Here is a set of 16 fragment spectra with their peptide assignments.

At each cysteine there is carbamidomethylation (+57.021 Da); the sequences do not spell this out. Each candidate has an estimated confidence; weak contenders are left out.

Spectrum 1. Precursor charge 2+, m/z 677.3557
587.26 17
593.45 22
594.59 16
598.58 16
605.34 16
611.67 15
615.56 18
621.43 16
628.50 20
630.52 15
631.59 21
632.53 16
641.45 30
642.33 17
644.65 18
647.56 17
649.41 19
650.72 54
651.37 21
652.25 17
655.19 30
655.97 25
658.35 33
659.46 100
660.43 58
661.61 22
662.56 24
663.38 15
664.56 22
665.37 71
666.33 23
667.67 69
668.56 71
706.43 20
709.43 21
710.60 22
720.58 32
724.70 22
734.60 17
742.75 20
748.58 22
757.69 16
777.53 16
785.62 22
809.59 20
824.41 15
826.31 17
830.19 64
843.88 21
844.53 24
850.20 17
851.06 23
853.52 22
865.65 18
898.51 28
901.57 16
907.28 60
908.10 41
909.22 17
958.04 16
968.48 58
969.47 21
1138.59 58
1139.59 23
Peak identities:
593.45 → y5
706.43 → y6
853.52 → y7
968.48 → y8
1138.59 → y10
668.56 → precursor-H2O++
969.47 → y8 iso1
1139.59 → y10 iso1
Match: SQGLDFLDFIAK, 0.90
PTMs: none
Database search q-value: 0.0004

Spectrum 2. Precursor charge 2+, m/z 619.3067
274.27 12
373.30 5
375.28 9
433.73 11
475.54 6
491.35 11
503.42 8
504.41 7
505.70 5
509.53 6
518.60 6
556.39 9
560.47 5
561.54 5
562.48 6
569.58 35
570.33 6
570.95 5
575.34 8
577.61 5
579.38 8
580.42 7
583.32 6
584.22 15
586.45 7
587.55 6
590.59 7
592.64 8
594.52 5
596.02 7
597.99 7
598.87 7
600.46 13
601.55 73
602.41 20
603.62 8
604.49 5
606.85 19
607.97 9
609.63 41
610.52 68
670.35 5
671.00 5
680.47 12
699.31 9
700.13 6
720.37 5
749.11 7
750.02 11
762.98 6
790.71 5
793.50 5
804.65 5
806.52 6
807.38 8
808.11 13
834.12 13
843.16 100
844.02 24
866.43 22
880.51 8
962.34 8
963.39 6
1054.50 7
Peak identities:
579.38 → y5
680.47 → y6
793.50 → y7
880.51 → y8
610.52 → precursor-H2O++
Match: GGNESLTYTAPK, 0.90
PTMs: none
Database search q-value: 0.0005

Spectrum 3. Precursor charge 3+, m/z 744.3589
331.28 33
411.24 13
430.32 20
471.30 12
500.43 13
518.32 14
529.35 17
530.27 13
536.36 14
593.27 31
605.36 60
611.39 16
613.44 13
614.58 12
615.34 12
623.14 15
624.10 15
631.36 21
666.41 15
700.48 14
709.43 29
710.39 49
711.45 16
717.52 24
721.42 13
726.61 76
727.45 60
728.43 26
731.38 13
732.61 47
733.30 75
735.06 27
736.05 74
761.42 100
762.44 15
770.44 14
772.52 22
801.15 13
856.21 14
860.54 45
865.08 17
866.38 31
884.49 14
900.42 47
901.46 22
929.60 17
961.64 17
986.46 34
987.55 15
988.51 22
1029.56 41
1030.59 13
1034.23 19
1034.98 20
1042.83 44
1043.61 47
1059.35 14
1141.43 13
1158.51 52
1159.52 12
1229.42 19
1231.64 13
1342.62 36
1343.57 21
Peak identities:
631.36 → y6
988.51 → y9
731.38 → y14++
536.36 → b5
770.44 → b7
801.15 → b15++
865.08 → b17++
929.60 → b18++
986.46 → b19++
1042.83 → b20++
518.32 → b5-H2O
605.36 → b6-H2O
735.06 → b14-H2O++
613.44 → b12-H2O++ or y6-H2O
Match: HTVVVSM(ox)LGSSENENGAENIK, 0.90
PTMs: oxidation on M7
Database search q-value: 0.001

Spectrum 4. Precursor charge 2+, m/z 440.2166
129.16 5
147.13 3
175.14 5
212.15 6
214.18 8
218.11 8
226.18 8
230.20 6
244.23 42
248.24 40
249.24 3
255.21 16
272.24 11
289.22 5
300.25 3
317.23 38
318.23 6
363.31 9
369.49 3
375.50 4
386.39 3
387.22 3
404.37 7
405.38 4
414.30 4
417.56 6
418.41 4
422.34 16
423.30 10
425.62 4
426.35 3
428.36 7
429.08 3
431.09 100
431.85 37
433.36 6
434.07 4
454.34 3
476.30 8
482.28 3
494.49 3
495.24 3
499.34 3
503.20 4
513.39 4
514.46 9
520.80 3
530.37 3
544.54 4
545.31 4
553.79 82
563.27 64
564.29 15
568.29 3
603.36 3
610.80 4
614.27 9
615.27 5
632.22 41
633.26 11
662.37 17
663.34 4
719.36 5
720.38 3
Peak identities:
147.13 → y1
248.24 → y2
363.31 → y3
476.30 → y4
563.27 → y5
662.37 → y6
719.36 → y7
218.11 → b2
317.23 → b3
632.22 → b6
129.16 → y1-H2O
545.31 → y5-H2O
499.34 → b5-H2O
614.27 → b6-H2O
289.22 → a3
431.09 → precursor-H2O++
564.29 → y5 iso1
633.26 → b6 iso1
663.34 → y6 iso1
720.38 → y7 iso1
Match: CGVSIDTK, 0.99
PTMs: only the fixed ones
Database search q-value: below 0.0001

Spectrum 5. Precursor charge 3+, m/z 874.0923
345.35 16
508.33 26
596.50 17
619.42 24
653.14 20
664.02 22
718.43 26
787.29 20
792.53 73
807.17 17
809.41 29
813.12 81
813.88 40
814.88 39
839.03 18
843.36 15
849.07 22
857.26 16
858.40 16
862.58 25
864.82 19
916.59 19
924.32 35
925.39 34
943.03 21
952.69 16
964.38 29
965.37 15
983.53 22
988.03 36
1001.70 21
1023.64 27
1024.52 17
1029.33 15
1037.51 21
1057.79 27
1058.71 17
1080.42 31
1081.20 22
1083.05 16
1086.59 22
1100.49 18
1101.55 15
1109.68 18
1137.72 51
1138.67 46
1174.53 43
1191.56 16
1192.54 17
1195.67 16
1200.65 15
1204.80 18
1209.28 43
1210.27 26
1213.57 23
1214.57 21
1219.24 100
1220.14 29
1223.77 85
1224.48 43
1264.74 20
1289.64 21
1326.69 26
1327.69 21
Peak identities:
345.35 → y3
508.33 → y4
809.41 → y7
924.32 → y8
1037.51 → y9
1204.80 → y22++
1029.33 → b10
1100.49 → b11
1213.57 → b12
1326.69 → b13
664.02 → b13++
792.53 → b15++
849.07 → b16++
964.38 → b18++
1174.53 → b22++
1223.77 → b23++
619.42 → y5-H2O
983.53 → b19-H2O++
1195.67 → y22-H2O++ or b12-H2O
1101.55 → b11 iso1
1214.57 → b12 iso1
1327.69 → b13 iso1
Match: VISPSGTEEEALIQEIDDGEYAVR, 0.90
PTMs: none
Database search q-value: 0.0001

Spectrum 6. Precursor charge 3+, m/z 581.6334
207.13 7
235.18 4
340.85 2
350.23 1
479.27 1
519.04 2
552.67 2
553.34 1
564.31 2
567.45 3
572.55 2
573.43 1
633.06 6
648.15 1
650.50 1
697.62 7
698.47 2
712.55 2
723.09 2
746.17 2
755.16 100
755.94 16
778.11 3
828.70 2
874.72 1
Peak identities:
633.06 → y11++
697.62 → y12++
755.16 → y13++
828.70 → y14++
235.18 → b2
567.45 → y10-H2O++
746.17 → y13-H2O++
207.13 → a2
564.31 → a5
Match: SFDELGTLIKDVYDK, 0.90
PTMs: none
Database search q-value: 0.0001

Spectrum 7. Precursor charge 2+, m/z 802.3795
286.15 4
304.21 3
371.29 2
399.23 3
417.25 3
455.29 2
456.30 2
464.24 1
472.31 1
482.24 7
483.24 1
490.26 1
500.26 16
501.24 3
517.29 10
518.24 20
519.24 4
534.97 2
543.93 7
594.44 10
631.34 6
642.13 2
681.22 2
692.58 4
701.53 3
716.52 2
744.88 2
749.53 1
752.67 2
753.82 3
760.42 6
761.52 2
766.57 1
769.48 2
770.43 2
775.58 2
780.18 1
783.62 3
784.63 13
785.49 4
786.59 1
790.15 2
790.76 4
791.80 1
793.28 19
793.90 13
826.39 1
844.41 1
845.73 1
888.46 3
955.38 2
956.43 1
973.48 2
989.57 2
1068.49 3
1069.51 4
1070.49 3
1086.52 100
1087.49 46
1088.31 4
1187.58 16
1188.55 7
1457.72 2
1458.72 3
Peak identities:
517.29 → y4
631.34 → y5
760.42 → y6
888.46 → y7
989.57 → y8
1086.52 → y9
543.93 → y9++
1187.58 → y10
594.44 → y10++
701.53 → y12++
304.21 → b3
417.25 → b4
518.24 → b5
844.41 → b8
973.48 → b9
1457.72 → b13
1068.49 → y9-H2O
286.15 → b3-H2O
399.23 → b4-H2O
826.39 → b8-H2O
500.26 → b5-H2O or y4-NH3
793.28 → precursor-H2O++
519.24 → b5 iso1
761.52 → y6 iso1
1188.55 → y10 iso1
1458.72 → b13 iso1
Match: SDTLTPTQENPCLK, 0.90
PTMs: only the fixed ones
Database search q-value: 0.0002

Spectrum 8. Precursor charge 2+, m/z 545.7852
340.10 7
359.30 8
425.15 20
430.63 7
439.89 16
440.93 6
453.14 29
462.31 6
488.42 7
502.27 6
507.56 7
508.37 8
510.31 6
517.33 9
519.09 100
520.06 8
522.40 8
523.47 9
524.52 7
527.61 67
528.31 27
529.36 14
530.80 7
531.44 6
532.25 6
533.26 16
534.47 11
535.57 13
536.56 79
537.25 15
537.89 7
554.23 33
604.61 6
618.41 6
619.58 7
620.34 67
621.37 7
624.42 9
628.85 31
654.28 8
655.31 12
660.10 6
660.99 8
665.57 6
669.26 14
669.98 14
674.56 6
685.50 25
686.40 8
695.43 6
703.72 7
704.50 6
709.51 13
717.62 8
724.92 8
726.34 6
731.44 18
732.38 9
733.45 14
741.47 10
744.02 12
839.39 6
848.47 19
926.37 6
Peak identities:
462.31 → y4
519.09 → y5
620.34 → y6
733.45 → y7
848.47 → y8
502.27 → y5-NH3
340.10 → b3-H2O
453.14 → b4-H2O
554.23 → b5-H2O
726.34 → b7-H2O
839.39 → b8-H2O
926.37 → b9-H2O
536.56 → precursor-H2O++
520.06 → y5 iso1
621.37 → y6 iso1
Match: ELDLTGDLSK, 0.99
PTMs: none
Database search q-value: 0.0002

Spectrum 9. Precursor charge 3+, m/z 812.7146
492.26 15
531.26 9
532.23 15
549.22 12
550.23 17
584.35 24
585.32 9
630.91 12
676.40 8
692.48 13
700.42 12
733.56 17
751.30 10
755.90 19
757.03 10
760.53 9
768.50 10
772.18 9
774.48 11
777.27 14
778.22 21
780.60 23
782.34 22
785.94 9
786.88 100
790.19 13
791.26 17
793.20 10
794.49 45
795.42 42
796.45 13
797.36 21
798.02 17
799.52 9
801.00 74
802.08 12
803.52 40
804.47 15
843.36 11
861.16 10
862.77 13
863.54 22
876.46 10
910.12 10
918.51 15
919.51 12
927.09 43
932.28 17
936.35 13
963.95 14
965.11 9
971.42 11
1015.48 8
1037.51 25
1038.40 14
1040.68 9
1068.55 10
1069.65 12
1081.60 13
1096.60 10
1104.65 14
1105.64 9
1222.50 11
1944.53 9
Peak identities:
492.26 → y4
692.48 → y6
936.35 → y8
1037.51 → y9
733.56 → y13++
797.36 → y14++
862.77 → y15++
927.09 → y16++
1040.68 → y18++
1104.65 → y19++
584.35 → b5
843.36 → b7
971.42 → b8
700.42 → b12++
751.30 → b13++
803.52 → y7-H2O
799.52 → b14-H2O++
963.95 → b17-H2O++
585.32 → b5 iso1
804.47 → y7-H2O iso1
1038.40 → y9 iso1
Match: DLQNIQMQSNQVTDESLESTR, 0.99
PTMs: none
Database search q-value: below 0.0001

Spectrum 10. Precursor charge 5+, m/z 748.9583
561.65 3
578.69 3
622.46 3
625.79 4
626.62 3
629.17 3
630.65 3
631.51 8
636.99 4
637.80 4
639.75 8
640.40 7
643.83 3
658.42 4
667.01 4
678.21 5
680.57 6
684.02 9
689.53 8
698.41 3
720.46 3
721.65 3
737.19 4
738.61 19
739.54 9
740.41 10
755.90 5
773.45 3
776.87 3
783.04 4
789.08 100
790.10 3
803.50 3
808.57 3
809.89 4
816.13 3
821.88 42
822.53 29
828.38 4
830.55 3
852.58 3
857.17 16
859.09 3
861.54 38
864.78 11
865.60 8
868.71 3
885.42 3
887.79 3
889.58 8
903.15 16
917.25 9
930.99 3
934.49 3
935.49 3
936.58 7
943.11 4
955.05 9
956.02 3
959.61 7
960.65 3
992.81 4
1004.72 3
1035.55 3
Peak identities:
720.46 → y6
684.02 → y12++
955.05 → y17++
789.08 → y21+++
821.88 → y22+++
864.78 → y23+++
903.15 → y24+++
934.49 → b8
1035.55 → b9
639.75 → b11++
917.25 → b16++
Match: WIDVHDPATNEVVTRVPESTQDEMEAAVASCKR, 0.99
PTMs: only the fixed ones
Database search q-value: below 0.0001

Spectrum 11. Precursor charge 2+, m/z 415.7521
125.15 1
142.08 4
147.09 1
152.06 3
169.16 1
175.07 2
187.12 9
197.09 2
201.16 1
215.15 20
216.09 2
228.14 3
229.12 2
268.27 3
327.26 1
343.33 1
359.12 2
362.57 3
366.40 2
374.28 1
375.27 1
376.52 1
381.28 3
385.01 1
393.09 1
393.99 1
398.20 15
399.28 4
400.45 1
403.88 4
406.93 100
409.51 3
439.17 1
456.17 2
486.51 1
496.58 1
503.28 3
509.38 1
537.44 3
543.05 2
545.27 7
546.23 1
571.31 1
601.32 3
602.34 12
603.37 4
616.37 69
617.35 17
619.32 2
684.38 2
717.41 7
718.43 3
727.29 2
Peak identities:
545.27 → y5
616.37 → y6
717.41 → y7
215.15 → b2
268.27 → b3-H2O
187.12 → a2
406.93 → precursor-H2O++
546.23 → y5 iso1
617.35 → y6 iso1
718.43 → y7 iso1
Match: LTAGEVIK, 0.99
PTMs: none
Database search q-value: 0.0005

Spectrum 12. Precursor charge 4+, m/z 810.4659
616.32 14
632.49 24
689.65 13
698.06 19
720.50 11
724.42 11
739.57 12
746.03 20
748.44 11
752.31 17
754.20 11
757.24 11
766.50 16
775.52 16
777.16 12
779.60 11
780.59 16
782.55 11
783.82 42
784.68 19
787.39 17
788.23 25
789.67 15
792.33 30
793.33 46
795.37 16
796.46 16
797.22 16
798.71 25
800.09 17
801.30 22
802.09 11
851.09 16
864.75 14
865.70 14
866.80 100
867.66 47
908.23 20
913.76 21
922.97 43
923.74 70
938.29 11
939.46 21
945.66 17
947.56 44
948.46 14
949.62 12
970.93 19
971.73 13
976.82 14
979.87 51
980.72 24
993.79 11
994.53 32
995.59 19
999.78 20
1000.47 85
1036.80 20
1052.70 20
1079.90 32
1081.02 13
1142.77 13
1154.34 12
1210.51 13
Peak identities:
866.80 → y15++
922.97 → y16++
979.87 → y17++
1079.90 → y19++
1210.51 → y21++
947.56 → y25+++
616.32 → b6
Match: LQSATDGFNFSLLLTGAMLLLLLRSFLKR, 0.90
PTMs: none
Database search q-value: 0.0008

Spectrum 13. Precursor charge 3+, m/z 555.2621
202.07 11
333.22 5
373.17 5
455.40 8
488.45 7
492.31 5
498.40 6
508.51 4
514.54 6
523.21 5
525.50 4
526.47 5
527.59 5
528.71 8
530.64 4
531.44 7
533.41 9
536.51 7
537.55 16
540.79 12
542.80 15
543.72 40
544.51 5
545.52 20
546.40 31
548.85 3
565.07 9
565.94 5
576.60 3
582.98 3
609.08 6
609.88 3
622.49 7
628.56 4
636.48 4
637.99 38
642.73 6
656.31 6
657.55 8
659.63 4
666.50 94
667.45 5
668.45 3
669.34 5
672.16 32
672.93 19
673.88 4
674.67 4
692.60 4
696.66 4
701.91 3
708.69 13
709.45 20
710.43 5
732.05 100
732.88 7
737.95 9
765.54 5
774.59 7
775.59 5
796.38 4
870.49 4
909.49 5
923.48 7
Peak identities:
656.31 → y6
870.49 → y8
637.99 → y12++
666.50 → y13++
732.05 → y14++
202.07 → b2
333.22 → b3
909.49 → b9
455.40 → b9++
Match: SNMGGTFVDVDSGHIK, 0.90
PTMs: none
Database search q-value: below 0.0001

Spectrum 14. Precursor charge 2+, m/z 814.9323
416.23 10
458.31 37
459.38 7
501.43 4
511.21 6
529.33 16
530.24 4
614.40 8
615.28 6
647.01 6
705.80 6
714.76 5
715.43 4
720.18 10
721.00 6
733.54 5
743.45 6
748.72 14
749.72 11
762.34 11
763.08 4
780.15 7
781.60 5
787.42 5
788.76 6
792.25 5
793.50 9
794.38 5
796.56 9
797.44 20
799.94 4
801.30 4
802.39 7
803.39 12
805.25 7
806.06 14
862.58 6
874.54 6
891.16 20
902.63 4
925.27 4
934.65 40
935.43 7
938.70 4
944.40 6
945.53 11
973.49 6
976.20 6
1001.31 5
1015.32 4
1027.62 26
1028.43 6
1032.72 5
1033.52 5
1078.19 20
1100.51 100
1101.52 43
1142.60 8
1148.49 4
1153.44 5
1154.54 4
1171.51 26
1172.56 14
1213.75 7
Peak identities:
458.31 → y4
614.40 → y6
743.45 → y7
874.54 → y8
1100.51 → y10
1213.75 → y11
416.23 → b4
529.33 → b5
1171.51 → b11
511.21 → b5-H2O
806.06 → precursor-H2O++
459.38 → y4 iso1
530.24 → b5 iso1
1101.52 → y10 iso1
1172.56 → b11 iso1
Match: ISSQLPEMEGVPLTK, 0.99
PTMs: none
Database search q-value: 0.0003

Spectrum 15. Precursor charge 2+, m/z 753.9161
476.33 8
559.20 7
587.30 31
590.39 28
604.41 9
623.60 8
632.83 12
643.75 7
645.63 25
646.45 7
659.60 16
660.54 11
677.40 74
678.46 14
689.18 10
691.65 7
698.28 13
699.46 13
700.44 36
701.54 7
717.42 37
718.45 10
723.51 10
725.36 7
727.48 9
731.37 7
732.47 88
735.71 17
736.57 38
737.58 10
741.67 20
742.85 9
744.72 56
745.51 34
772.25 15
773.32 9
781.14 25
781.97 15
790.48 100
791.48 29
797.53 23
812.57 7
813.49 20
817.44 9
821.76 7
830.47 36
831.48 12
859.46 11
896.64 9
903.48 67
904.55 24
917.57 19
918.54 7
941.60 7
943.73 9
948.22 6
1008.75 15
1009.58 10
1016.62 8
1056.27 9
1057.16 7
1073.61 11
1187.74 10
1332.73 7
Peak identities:
476.33 → y4
590.39 → y5
677.40 → y6
790.48 → y7
903.48 → y8
1016.62 → y9
1073.61 → y10
1187.74 → y11
725.36 → y13++
604.41 → b6
717.42 → b7
830.47 → b8
917.57 → b9
1332.73 → b13
587.30 → b6-NH3
699.46 → b7-H2O
700.44 → b7-NH3
812.57 → b8-H2O
813.49 → b8-NH3
744.72 → precursor-H2O++
678.46 → y6 iso1
701.54 → b7-NH3 iso1
718.45 → b7 iso1
791.48 → y7 iso1
831.48 → b8 iso1
904.55 → y8 iso1
918.54 → b9 iso1
Match: GYVNGLIISNTTVR, 0.99
PTMs: none
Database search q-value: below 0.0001

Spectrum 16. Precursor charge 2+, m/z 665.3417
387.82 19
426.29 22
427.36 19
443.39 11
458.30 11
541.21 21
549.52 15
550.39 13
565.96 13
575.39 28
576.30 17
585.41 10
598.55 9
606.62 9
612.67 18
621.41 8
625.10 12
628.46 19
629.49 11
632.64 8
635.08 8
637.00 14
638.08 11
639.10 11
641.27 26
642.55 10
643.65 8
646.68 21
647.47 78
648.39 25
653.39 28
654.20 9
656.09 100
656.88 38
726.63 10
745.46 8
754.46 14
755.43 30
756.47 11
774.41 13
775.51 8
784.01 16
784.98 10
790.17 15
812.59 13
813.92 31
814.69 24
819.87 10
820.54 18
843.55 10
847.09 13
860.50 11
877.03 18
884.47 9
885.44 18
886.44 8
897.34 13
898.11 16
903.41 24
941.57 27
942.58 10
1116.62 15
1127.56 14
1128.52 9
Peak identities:
575.39 → y5
745.46 → y7
860.50 → y8
565.96 → y11++
585.41 → b6
755.43 → b8
656.09 → precursor-H2O++
756.47 → b8 iso1
Match: AQQAADAVSQNKV, 0.99
PTMs: none
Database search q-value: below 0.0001

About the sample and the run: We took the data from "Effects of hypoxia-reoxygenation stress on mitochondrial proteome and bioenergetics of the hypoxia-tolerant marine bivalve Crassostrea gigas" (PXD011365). Organism: Magallana gigas. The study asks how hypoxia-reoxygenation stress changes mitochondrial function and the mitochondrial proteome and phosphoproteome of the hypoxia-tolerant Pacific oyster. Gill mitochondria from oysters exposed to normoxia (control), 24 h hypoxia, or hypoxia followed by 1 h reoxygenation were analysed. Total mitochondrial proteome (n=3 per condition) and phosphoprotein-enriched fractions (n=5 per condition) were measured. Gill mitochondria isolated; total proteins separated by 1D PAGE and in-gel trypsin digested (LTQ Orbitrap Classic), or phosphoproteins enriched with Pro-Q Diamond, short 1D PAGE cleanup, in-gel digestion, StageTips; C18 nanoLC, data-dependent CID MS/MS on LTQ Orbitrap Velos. Digestion of the proteins employed trypsin. Low-resolution MS/MS; allow 0.5 m/z on fragment masses.